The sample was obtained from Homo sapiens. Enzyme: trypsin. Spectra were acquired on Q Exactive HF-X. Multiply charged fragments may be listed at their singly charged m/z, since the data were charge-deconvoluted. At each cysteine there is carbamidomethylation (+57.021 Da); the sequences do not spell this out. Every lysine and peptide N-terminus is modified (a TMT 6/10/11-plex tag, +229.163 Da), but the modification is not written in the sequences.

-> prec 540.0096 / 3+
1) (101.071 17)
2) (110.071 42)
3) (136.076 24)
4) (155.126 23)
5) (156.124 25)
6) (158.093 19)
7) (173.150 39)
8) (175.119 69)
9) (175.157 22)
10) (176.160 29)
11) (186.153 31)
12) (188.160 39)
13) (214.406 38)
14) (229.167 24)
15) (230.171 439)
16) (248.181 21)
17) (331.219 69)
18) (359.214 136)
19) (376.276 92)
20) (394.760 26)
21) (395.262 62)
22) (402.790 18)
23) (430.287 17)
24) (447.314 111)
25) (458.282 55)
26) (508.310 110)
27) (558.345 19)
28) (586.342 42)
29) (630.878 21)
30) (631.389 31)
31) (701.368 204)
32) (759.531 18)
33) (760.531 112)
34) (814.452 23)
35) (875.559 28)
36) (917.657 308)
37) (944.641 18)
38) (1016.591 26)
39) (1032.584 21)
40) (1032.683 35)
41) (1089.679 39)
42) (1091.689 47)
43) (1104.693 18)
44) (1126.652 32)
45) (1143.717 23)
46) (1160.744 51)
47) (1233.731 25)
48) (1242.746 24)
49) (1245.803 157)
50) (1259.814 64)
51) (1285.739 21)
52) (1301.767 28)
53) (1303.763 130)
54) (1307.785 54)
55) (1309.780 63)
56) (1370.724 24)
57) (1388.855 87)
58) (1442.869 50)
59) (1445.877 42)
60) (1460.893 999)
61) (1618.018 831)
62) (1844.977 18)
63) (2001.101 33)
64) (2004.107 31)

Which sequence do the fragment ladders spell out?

Precursor m/z 540.0096 at 3+ works out to 1617.007 Da neutral mass.

The y series is read from the C-terminus and starts from water plus a proton (19.018):
y1 376.276: +357.258 = K(+229.16)
y2 447.314: +71.038 = A
y4 917.657: +470.343 = perhaps K(+229.16) + L/I (order unknown)
y5 1032.683: +115.026 = D
y6 1160.744: +128.061 = Q
y7 1259.814: +99.070 = V
From the last y ion to the whole peptide (MH+): 358.20 = E with the terminal +229.16

Stepping through the b ions from the N-terminus, beginning from a proton (1.007):
b1 359.214: +358.207 = E with the terminal +229.16
b2 458.282: +99.068 = V
b3 586.342: +128.060 = Q
b4 701.368: +115.026 = D
b5 814.452: +113.084 = L/I
b7 1242.746: +428.294 = perhaps A + K(+229.16) (order unknown)
Subtract the last b ion from the whole peptide (MH+, less water): 357.26 = K(+229.16)

Given the precursor mass, the b ion at 814.452 and the y ion at 447.314 break bonds that are 357.26 apart: K(+229.16)

The matching peptide is EVQDLKAK; 1617.007 Da is its calculated mass. These steps cannot tell L from I.

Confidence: 0.99
Peak identities: {"101.07": "imm. Q", "230.17": "cleaved tag", "331.22": "a1", "359.21": "b1", "376.28": "y1", "402.79": "y3(2+)", "430.29": "a2", "447.31": "y2", "458.28": "b2", "558.35": "a3", "586.34": "b3", "701.37": "b4", "814.45": "b5", "917.66": "y4", "1032.68": "y5", "1143.72": "y6-NH3", "1160.74": "y6", "1242.75": "b7", "1259.81": "y7", "1618.02": "prec"}